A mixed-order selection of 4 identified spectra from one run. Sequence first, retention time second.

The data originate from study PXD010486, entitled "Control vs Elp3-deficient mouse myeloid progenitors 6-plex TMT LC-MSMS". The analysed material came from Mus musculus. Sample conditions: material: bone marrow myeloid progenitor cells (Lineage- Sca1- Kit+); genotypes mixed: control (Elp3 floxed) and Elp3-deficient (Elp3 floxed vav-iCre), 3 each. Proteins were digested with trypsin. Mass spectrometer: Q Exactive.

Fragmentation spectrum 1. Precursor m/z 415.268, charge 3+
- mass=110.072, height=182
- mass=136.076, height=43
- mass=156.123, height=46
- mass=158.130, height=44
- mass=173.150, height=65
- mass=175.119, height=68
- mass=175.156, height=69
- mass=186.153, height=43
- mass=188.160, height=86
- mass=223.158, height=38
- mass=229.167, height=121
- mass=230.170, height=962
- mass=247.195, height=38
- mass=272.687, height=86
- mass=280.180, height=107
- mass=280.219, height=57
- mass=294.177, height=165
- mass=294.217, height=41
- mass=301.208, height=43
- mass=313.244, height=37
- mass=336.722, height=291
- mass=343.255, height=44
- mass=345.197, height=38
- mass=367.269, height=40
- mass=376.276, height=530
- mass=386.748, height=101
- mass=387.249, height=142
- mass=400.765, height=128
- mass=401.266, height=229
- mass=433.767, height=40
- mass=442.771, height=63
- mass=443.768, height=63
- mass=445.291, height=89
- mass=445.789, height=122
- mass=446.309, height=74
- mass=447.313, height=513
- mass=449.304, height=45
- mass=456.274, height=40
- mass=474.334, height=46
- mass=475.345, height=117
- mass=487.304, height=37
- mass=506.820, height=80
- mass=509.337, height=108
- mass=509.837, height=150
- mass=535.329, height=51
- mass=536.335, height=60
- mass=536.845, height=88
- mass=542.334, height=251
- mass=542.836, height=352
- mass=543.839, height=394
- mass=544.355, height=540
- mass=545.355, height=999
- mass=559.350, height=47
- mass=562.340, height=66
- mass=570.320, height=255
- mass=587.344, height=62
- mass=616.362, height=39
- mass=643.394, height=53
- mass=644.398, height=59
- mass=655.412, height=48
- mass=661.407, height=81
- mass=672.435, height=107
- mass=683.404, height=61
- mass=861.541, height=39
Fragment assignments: {"230.170": "tag ion", "376.276": "y1", "447.313": "y2", "570.320": "b3-NH3", "294.177": "b3++", "272.687": "y3++", "587.344": "b3", "683.404": "b4-NH3", "559.350": "a3", "456.274": "b2-NH3"}
Best candidate: [TMT6plex]-RSNLPAK[TMT6plex] (fairly high)
Retention time: 37.0 min

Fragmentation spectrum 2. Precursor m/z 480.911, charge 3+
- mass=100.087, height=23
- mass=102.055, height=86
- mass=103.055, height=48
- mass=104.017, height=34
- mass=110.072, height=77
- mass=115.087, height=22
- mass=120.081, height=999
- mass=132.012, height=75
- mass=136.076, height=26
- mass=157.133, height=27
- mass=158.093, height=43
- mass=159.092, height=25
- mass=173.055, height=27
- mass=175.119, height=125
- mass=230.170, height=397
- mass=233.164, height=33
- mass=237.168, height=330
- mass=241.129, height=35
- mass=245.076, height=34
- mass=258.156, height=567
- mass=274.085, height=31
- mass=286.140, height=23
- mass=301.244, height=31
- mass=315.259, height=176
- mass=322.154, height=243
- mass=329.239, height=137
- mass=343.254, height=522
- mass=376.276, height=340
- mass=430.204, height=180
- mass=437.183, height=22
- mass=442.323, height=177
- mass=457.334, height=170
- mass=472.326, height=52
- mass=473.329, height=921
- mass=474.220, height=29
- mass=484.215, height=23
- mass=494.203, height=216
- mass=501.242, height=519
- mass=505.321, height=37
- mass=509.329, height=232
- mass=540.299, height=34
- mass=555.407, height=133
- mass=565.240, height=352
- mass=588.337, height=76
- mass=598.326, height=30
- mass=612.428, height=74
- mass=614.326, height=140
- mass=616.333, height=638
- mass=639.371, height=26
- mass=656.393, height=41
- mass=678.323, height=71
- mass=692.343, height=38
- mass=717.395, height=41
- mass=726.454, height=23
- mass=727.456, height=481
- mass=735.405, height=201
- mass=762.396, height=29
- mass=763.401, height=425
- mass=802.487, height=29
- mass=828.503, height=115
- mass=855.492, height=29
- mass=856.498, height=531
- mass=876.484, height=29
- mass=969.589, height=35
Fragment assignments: {"120.081": "F immonium", "616.333": "b3", "258.156": "y2-CH4SO", "343.254": "b1", "501.242": "y5-CH4SO", "763.401": "b4", "230.170": "tag ion", "565.240": "y5", "322.154": "y2", "494.203": "y4", "735.405": "a4", "430.204": "y4-CH4SO", "315.259": "a1", "614.326": "y6-CH4SO", "175.119": "y1", "588.337": "a3", "678.323": "y6", "158.093": "y1-NH3", "598.326": "b3-H2O", "876.484": "b5", "484.215": "y8-H2O++", "437.183": "y3"}
Best candidate: [TMT6plex]-IP[Oxidation]C[Carbamidomethyl]FLAGDM[Oxidation]R (fairly high)
Retention time: 81.7 min

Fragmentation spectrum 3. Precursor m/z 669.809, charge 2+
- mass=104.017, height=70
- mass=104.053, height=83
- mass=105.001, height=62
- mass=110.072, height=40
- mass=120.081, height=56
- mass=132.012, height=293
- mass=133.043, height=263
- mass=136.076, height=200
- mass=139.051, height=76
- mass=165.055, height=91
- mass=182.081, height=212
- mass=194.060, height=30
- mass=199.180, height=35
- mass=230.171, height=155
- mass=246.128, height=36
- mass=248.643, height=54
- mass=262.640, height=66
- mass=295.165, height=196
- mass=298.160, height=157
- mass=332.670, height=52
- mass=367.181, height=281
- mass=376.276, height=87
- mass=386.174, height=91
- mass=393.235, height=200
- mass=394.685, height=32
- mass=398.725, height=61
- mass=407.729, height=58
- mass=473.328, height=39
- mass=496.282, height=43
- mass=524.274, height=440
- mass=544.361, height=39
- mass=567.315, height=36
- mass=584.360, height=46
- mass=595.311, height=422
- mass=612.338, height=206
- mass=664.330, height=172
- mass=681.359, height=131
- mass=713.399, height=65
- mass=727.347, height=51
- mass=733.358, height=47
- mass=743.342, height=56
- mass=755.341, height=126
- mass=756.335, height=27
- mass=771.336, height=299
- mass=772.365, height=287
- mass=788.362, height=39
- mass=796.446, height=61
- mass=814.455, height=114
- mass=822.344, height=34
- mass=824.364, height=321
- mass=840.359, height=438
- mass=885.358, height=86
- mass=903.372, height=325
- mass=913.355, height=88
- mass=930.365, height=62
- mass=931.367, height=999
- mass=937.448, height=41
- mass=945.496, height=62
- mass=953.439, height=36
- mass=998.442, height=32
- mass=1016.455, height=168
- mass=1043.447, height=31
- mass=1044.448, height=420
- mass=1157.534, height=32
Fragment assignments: {"931.367": "b5", "1044.448": "b6", "903.372": "a5", "771.336": "b4", "133.043": "C(cam) immonium", "182.081": "y1", "136.076": "Y immonium", "393.235": "b1", "295.165": "y2", "1016.455": "a6", "230.171": "tag ion", "913.355": "b5-H2O", "104.053": "M immonium", "743.342": "a4", "1157.534": "b7"}
Best candidate: [TMT6plex]-YM[Oxidation]AC[Carbamidomethyl]C[Carbamidomethyl]LLY (high)
Retention time: 92.5 min

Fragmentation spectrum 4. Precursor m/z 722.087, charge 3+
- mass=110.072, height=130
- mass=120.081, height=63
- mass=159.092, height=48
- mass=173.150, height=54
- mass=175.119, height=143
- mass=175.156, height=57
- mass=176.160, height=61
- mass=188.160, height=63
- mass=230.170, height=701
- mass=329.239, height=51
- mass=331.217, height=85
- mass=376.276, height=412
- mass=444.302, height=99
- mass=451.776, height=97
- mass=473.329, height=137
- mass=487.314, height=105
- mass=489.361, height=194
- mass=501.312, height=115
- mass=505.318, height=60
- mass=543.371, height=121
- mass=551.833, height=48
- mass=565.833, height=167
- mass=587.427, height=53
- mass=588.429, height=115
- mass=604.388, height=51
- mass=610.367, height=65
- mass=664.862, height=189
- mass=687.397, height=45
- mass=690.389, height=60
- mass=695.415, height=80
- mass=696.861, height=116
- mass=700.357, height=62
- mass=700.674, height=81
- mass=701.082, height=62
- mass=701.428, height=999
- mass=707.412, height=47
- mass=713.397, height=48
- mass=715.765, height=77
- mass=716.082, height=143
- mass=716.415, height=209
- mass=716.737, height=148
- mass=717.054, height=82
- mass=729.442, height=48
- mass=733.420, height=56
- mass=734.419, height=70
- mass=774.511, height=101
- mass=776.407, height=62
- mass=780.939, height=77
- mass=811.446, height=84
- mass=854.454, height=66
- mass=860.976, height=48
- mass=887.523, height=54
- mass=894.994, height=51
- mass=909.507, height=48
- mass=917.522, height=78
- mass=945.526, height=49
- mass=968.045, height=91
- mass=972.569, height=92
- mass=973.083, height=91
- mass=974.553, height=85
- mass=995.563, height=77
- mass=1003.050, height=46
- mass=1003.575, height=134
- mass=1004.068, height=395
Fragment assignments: {"230.170": "tag ion", "376.276": "y1", "716.415": "b8++", "716.082": "parent-H2O+++", "543.371": "b3", "487.314": "y2-H2O", "444.302": "b2", "331.217": "b1", "811.446": "y9++", "917.522": "y11++", "780.939": "b9++", "610.367": "y6++", "505.318": "y2", "604.388": "y3", "894.994": "b11++", "945.526": "b6", "860.976": "y10++", "159.092": "W immonium", "707.412": "b8-H2O++"}
Best candidate: [TMT6plex]-TLVWSEK[TMT6plex]EQ[Deamidated]VEK[TMT6plex] (high)
Retention time: 73.8 min